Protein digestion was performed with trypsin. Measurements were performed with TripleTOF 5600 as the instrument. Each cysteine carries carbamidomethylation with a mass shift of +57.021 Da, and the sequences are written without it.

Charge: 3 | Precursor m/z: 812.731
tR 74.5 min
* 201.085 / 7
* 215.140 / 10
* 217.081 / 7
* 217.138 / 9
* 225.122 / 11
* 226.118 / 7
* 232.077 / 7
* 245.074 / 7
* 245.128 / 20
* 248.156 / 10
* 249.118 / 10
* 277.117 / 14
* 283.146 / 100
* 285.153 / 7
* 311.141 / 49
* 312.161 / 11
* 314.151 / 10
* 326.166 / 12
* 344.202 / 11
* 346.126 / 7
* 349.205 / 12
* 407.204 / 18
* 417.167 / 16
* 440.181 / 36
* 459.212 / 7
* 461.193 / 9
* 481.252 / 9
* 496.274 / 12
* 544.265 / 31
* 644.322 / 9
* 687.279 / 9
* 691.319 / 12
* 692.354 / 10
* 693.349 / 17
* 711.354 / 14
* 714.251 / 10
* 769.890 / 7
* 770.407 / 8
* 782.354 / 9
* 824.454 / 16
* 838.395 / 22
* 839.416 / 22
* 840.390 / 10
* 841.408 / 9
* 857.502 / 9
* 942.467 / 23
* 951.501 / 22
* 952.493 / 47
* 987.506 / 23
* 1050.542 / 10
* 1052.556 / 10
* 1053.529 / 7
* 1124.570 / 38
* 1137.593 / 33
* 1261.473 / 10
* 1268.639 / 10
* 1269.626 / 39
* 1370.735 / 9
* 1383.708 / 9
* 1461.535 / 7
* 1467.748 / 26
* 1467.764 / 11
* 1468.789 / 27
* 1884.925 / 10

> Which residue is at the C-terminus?
K = lysine.

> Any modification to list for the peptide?
None.

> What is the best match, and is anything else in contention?
YFEITDEAPFVHYLNTFTTK (prob. 99%)

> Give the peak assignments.
| m/z | ion |
|---|---|
| 248.156 | y2 |
| 349.205 | y3 |
| 496.274 | y4 |
| 711.354 | y6 |
| 824.454 | y7 |
| 987.506 | y8 |
| 1124.570 | y9 |
| 1370.735 | y11 |
| 1467.764 | y12 |
| 769.890 | y13++ |
| 942.467 | y16++ |
| 311.141 | b2 |
| 440.181 | b3 |
| 693.349 | y6-H2O |
| 283.146 | a2 |
| 346.126 | internal TDE |
| 481.252 | internal PFVH |
| 644.322 | internal PFVHY |

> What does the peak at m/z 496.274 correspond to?
The ion observed at m/z 496.274 is y4. It represents the last 4 residues (FTTK), charge 1+.

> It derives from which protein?
Coronin (GSONMT00075260001, A0A060WH87), residues 293 to 312 (shared; other genes: 1).

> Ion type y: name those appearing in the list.
y2, y3, y4, y6, y7, y8, y9, y11, y12, y13 and y16.

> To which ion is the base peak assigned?
Identity of m/z 283.146: a2 - the first 2 residues (YF), charge 1+, minus CO.